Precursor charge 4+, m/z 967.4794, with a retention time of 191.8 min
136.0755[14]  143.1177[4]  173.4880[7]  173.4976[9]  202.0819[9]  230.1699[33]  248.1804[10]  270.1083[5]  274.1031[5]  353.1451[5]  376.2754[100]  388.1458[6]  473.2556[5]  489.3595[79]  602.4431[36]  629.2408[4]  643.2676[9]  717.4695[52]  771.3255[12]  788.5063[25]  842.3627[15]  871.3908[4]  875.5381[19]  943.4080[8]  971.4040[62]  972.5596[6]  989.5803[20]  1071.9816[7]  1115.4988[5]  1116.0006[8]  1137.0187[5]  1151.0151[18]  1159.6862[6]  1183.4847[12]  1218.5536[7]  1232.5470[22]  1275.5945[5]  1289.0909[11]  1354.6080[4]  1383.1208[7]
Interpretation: (+229.16)-QREEQAEPDGTEEADK(+100.02)SAYLMGLNSADLLK(+229.16) (35%)
Neutral mass: 3865.888 Da
Assigned peaks:
y1: 376.28
y2: 489.36
y3: 602.44
y4: 717.47
y5: 788.51
y6: 875.54
y7: 989.58
y9: 1159.69
b16^2+: 1071.98
b17^2+: 1115.50
b18^2+: 1151.02
b19^2+: 1232.55
b20^2+: 1289.09
b21^2+: 1354.61
b22^2+: 1383.12
y7-NH3: 972.56
int NS: 202.08
int PDG: 270.11
int DGT: 274.10
int NSAD: 388.15
int PDGTEE: 629.24
Imm-Y: 136.08
cleaved tag: 230.17
b17^2+ M+1: 1116.00

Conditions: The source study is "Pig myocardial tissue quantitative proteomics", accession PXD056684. organism=Sus scrofa domesticus. Experimental condition: strain: Large White; material: myocardial tissue. Digestion was done with trypsin. Which instrument and fragmentation? Orbitrap Fusion and HCD.